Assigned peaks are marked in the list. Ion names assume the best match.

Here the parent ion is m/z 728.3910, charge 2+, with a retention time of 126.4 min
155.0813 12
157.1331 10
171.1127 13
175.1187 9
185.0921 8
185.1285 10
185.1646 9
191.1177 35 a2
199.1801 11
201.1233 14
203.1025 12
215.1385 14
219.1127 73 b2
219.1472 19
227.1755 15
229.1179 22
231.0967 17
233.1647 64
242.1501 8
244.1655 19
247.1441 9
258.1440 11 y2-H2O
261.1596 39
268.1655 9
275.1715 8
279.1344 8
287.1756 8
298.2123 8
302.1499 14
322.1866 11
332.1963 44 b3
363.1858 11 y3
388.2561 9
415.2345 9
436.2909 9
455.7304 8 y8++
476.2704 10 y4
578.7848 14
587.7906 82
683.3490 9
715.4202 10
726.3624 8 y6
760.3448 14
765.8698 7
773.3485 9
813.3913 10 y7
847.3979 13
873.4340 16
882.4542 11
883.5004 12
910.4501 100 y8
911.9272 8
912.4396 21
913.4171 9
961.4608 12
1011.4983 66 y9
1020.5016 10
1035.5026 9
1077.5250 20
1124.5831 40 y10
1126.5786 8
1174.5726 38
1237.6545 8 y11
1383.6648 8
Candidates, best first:
- AFILTPSSYLSEK	confident
Mods: none; Matched intensity: 36%; Cleavages seen: 8 of 12; Protein's organism: Aquifex aeolicus; Precursor neutral mass: 1454.767 Da

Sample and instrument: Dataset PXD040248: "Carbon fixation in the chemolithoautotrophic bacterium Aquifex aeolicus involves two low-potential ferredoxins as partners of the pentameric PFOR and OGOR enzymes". The sample was obtained from Aquifex aeolicus. Conditions of this sample: strain: VF5; material: cells; medium: SME mineral medium with thiosulfate under H2/CO2; time: late exponential phase; extract: total protein extract (5% SDS), S-Trap digestion. Proteolysis: trypsin. Data were collected with HCD fragmentation on Q Exactive.